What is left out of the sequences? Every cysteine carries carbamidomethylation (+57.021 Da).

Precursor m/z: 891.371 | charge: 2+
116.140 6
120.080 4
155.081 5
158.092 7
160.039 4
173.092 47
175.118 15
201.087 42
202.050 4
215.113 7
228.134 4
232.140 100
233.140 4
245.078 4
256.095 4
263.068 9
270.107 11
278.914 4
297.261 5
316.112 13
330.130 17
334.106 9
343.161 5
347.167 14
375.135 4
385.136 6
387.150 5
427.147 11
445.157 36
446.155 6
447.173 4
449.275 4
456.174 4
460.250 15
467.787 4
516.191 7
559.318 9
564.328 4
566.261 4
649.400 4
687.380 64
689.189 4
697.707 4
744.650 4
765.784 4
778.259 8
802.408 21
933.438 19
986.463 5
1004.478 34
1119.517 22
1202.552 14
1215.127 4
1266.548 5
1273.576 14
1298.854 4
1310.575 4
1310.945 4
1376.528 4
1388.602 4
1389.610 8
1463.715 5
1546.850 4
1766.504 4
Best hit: not identified
Neutral mass: 1780.727 Da

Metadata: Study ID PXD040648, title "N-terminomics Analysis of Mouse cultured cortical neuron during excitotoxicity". The sample was sourced from Mus musculus. Experimental condition: strain: C57BL/6; material: primary cortical neurons (embryonic, 7 days in vitro); medium: neurobasal medium with B27; extract: N-terminal peptide enrichment (TAILS); fraction: fraction 1. Enzyme used for proteolysis: trypsin. The measurements used LTQ Orbitrap as the mass spectrometer and HCD for fragmentation.